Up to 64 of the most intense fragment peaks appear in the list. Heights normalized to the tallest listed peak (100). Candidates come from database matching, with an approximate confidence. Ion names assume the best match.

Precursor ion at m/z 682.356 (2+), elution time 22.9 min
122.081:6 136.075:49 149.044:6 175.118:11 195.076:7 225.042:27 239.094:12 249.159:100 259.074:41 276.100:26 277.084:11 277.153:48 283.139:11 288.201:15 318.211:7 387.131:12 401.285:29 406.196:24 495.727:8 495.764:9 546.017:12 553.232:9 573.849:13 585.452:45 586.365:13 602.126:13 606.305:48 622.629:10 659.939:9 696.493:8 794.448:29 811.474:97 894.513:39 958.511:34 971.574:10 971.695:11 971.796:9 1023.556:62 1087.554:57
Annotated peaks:
175.118	y1 +R
288.201	y2 +I
401.285	y3 +I
586.365	y5 +GQ
811.474	y7 +QP
958.511	y8 +M[+15.9949]
1087.554	y9 +E
277.153	b2 +YL
406.196	b3 +E
553.232	b4 +M[+15.9949]
794.448	y7-NH3
894.513	y8-CH4SO
1023.556	y9-CH4SO
249.159	a2
259.074	internal EM[+15.9949]-H2O
276.100	internal M[+15.9949]Q
277.084	internal EM[+15.9949]
283.139	internal QPG
136.075	imm. Y
Possible peptides:
  YLEM[+15.9949]QPGQIIR (99%)
Mods: oxidation on M4
Molecular formula: C60H98N16O18S
Monoisotopic mass: 1362.6966 Da
Matched intensity: 71%

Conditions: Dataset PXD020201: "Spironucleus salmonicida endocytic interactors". This one is from Spironucleus salmonicida. The sample: extract: native anti-HA co-immunoprecipitation eluate. Proteolytic enzyme: trypsin. MS used: Orbitrap Fusion Lumos.